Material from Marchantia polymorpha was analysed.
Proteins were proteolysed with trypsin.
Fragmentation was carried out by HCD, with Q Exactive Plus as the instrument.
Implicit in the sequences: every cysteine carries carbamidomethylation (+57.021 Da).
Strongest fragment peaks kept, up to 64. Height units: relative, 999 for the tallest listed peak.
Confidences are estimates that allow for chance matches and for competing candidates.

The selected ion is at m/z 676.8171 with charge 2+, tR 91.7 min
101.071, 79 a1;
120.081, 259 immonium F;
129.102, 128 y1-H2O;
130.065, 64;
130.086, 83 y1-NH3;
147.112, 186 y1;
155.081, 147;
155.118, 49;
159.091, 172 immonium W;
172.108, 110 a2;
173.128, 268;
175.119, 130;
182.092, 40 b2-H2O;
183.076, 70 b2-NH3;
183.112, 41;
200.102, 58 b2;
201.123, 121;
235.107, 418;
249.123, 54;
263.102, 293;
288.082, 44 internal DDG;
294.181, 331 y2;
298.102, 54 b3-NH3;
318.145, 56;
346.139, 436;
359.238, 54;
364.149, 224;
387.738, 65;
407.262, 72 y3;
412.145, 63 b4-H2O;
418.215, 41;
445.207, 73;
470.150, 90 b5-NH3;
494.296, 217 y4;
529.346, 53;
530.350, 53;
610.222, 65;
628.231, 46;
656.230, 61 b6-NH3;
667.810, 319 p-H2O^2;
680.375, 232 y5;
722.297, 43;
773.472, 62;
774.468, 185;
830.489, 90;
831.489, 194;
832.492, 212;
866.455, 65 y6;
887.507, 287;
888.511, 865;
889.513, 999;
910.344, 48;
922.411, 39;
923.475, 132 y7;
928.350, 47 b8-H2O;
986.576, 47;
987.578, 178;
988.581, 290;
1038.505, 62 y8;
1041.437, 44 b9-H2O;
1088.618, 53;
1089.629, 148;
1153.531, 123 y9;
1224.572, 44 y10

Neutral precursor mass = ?
Mass (neutral) 1351.620 Da, computed as (m/z − 1.00728) × 2.

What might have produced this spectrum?
QADDGWWSIFK [near certain, 99%]
Probably mixed in: DFTVGGPFGLALR [z=2] - y1 = 175.119, b2 = 263.102, y3 = 359.238, b3 = 364.149, y5 = 529.346, y8 = 830.489, y9 = 887.507, y10 = 986.576